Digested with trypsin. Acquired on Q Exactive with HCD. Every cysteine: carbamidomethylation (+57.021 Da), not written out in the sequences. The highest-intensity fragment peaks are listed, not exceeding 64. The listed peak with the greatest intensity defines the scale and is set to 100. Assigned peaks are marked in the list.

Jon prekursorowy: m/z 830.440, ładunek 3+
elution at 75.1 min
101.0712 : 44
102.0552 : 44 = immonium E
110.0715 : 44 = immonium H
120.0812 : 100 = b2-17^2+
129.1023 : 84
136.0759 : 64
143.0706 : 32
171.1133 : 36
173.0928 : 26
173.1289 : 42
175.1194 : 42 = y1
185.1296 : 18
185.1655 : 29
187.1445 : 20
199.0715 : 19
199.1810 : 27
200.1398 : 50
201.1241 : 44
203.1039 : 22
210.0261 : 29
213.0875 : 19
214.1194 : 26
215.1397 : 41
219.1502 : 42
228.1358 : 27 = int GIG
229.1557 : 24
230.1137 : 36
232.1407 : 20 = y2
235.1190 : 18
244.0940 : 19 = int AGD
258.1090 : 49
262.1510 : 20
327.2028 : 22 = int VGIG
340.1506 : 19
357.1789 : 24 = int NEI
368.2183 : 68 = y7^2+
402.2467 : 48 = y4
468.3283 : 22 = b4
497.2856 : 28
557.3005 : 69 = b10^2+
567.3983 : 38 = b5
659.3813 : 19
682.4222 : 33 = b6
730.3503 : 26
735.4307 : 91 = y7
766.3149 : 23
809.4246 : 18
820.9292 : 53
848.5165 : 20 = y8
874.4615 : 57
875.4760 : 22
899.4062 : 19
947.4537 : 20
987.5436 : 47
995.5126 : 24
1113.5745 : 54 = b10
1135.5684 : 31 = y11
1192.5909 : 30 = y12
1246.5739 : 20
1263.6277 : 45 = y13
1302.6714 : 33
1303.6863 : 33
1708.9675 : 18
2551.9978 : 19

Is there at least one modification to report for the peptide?
No modifications to list.

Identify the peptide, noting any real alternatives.
#1 RVVIVDTSNEIAGDGDIPHVGIGR (prob. 99%)

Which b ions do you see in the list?
b4, b5, b6 and b10.

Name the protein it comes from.
AAA+ ATPase domain-containing protein (Mp_5g22990, A0AAF6BLB7), residues 298 to 321 (not unique: other genes encoding it, 1).